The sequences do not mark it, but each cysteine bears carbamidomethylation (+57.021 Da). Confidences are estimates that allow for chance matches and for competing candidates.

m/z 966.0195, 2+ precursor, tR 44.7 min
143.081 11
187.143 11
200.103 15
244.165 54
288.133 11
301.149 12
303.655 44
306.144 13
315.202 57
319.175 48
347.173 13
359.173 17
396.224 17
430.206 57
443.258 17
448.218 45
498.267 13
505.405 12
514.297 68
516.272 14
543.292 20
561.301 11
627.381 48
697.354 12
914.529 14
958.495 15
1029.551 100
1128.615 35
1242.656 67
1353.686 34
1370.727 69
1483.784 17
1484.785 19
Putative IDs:
* AAGFTIQNVDSTVIAQAPK (0.99)
Chemical formula: C85H139N23O28
Calculated monoisotopic mass: 1930.0160 Da
Precursor error: +4.4 ppm
Explained intensity: 80%
Cleavages seen: 14 of 18
Order taken from the database: S11-V13, P18-K19
Peak assignments:
244.165	y_2
315.202	y_3
443.258	y_4
514.297	y_5
627.381	y_6
914.529	y_9
1029.551	y_10
1128.615	y_11
1242.656	y_12
1370.727	y_13
143.081	b_2
200.103	b_3
347.173	b_4
448.218	b_5
561.301	b_6
1353.686	y_13-NH3
430.206	b_5-H2O
543.292	b_6-H2O
319.175	a_4
288.133	GFT-H2O internal
306.144	GFT internal

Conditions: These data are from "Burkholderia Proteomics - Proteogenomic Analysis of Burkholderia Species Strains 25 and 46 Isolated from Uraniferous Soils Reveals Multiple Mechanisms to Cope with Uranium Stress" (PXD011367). organism=Burkholderia sp. H5.7(2011). Experimental condition: strain: SRS-46; genome: SAMN08567954; material: cells; treatment: untreated (no uranium); dose: 0 µM uranium; time: 1 day; medium: 4 M medium with 0.04% yeast extract. Protease for the digest: trypsin. The experiment used Q Exactive as its mass spectrometer.